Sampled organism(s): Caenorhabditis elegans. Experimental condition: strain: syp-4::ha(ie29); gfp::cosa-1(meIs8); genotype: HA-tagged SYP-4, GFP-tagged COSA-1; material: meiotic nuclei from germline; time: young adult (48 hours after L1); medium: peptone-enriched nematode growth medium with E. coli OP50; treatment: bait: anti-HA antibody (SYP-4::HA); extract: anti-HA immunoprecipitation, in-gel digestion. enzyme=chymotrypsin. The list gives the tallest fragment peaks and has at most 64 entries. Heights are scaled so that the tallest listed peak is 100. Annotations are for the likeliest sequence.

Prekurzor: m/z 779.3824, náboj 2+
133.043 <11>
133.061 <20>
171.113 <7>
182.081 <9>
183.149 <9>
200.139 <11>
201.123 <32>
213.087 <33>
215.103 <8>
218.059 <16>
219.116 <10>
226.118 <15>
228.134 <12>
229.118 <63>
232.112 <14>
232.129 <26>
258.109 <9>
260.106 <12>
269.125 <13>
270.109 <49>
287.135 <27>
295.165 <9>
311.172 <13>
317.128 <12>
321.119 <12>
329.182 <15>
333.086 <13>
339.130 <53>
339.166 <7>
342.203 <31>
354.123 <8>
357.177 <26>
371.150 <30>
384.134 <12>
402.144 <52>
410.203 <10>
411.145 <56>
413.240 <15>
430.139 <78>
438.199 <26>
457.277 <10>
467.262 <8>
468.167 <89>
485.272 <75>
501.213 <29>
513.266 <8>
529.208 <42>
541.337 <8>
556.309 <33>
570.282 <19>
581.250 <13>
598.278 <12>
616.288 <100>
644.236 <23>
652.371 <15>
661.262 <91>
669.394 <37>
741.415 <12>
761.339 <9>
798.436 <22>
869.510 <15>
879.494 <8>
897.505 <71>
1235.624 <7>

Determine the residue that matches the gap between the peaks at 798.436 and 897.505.
The gap is 99.069, which matches valine (V), residue mass 99.068.

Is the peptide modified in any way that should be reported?
Yes. On the peptide: carbamidomethylation on C13.

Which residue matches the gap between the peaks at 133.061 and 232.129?
For a gap of 99.068, the match is valine (V), with residue mass 99.068.

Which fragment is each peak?
immonium C(cam) = 133.04 | y1 = 133.06 | a2 = 201.12 | y2-17 = 215.10 | int AGV = 228.13 | b2 = 229.12 | y2 = 232.13 | int EAG = 258.11 | int PDG = 270.11 | int AKE-18 = 311.17 | int GC[Carbamidomethyl]V = 317.13 | int AKE = 329.18 | int DGC[Carbamidomethyl] = 333.09 | b3 = 342.20 | int EAGV = 357.18 | b4 = 413.24 | int PDGC[Carbamidomethyl] = 430.14 | int PDGC[Carbamidomethyl]V = 529.21 | b5 = 541.34 | y6-17 = 644.24 | b6-18 = 652.37 | y6 = 661.26 | b7 = 741.42 | b8 = 798.44 | a9 = 869.51 | b9-18 = 879.49 | b9 = 897.51

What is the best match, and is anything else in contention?
1. VELAKEAGVPDGC[Carbamidomethyl]VN (confident, 99%)

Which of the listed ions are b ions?
b2, b3, b4, b5, b7, b8 and b9.